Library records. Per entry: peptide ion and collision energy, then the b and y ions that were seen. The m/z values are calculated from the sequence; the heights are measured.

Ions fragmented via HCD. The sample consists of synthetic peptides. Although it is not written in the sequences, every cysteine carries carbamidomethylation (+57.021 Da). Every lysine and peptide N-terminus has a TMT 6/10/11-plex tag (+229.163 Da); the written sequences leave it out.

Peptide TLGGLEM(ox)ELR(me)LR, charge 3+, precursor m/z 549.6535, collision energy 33
175.12 ... 690 y1
286.21 ... 1000 y4^2
288.20 ... 170 y2
331.22 ... 170 b1
350.73 ... 70 y5^2
424.24 ... 430 y6^2
444.30 ... 90 b2
488.77 ... 50 y7^2
501.32 ... 130 b3
545.31 ... 140 y8^2
558.34 ... 940 b4
571.40 ... 50 y4
602.33 ... 90 y10^2
658.87 ... 100 y11^2
671.43 ... 630 b5
680.38 ... 230 b10^2
736.92 ... 190 b11^2
800.47 ... 510 b6
1076.55 ... 90 b8

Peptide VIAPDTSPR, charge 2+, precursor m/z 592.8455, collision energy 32
175.12 ... 50 y1
272.17 ... 40 y2
329.24 ... 260 b1
359.20 ... 10 y3
442.32 ... 160 b2
460.25 ... 1000 y4
513.36 ... 190 b3
672.33 ... 100 y6
725.44 ... 710 b5
743.37 ... 100 y7
826.49 ... 30 b6
856.45 ... 210 y8
913.52 ... 100 b7

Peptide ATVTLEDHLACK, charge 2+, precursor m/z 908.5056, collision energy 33
301.21 ... 330 b1
376.28 ... 370 y1
402.26 ... 540 b2
501.32 ... 500 b3
536.31 ... 500 y2
602.37 ... 410 b4
607.34 ... 680 y3
658.35 ... 80 y9^2
715.46 ... 220 b5
720.43 ... 400 y4
720.87 ... 80 b11^2
758.41 ... 180 y11^2
844.50 ... 340 b6
857.49 ... 930 y5
959.52 ... 1000 b7
972.51 ... 310 y6
1096.58 ... 360 b8
1101.56 ... 280 y7
1209.67 ... 200 b9
1214.64 ... 160 y8
1280.70 ... 90 b10
1315.69 ... 460 y9
1515.80 ... 180 y11

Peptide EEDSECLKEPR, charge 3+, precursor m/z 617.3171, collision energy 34
175.12 ... 340 y1
272.17 ... 1000 y2
359.21 ... 170 b1
379.74 ... 10 y4^2
401.21 ... 20 y3
436.28 ... 10 y5^2
488.26 ... 100 b2
516.30 ... 60 y6^2
603.28 ... 410 b3
624.33 ... 120 y8^2
681.85 ... 20 y9^2
690.31 ... 130 b4
725.37 ... 120 b8^2
746.37 ... 70 y10^2
758.47 ... 20 y4
789.89 ... 100 b9^2
819.36 ... 190 b5
838.42 ... 70 b10^2
979.39 ... 110 b6
1031.59 ... 20 y6
1092.47 ... 100 b7
1247.66 ... 10 y8

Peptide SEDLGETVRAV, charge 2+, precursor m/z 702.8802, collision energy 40
118.09 ... 50 y1
189.12 ... 80 y2
317.20 ... 190 b1
345.22 ... 110 y3
444.29 ... 90 y4
446.24 ... 170 b2
545.34 ... 250 y5
561.27 ... 1000 b3
608.82 ... 190 b9^2
644.34 ... 60 b10^2
674.36 ... 290 b4
731.38 ... 400 b5
844.49 ... 640 y8
860.42 ... 460 b6
959.52 ... 100 y9
961.47 ... 210 b7
1060.54 ... 60 b8
1088.56 ... 50 y10

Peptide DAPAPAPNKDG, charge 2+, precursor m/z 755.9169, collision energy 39
345.20 ... 1000 b1
380.21 ... 90 y5^2
416.23 ... 530 b2
464.26 ... 40 y7^2
513.29 ... 190 b3
548.32 ... 90 y3
584.32 ... 400 b4
660.89 ... 40 b9^2
662.37 ... 40 y4
681.38 ... 50 b5
718.40 ... 140 b10^2
752.41 ... 190 b6
759.42 ... 780 y5
830.46 ... 110 y6
927.51 ... 450 y7
963.51 ... 30 b8
998.55 ... 80 y8
1095.60 ... 190 y9
1166.64 ... 90 y10

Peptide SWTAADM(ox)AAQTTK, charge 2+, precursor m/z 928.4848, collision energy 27
317.20 ... 360 b1
376.28 ... 430 y1
477.32 ... 360 y2
503.28 ... 360 b2
578.37 ... 390 y3
604.33 ... 410 b3
675.37 ... 410 b4
706.43 ... 310 y4
746.40 ... 360 b5
770.39 ... 40 y12^2
777.47 ... 310 y5
848.50 ... 240 y6
861.43 ... 1000 b6
995.54 ... 460 y7
1008.47 ... 120 b7
1079.50 ... 120 b8
1110.57 ... 220 y8
1150.54 ... 150 b9
1181.60 ... 170 y9
1252.64 ... 180 y10
1278.60 ... 120 b10
1353.69 ... 170 y11
1379.65 ... 90 b11
1539.77 ... 100 y12

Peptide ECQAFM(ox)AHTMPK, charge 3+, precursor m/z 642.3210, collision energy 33
359.21 ... 32 b1
376.28 ... 194 y1
421.74 ... 161 y5^2
457.26 ... 65 y6^2
473.33 ... 1000 y2
604.37 ... 355 y3
610.77 ... 129 b8^2
647.30 ... 161 b3
661.30 ... 194 b9^2
705.42 ... 387 y4
718.34 ... 226 b4
726.82 ... 65 b10^2
842.48 ... 65 y5
865.41 ... 161 b5
913.51 ... 65 y6
1012.44 ... 65 b6
1083.48 ... 129 b7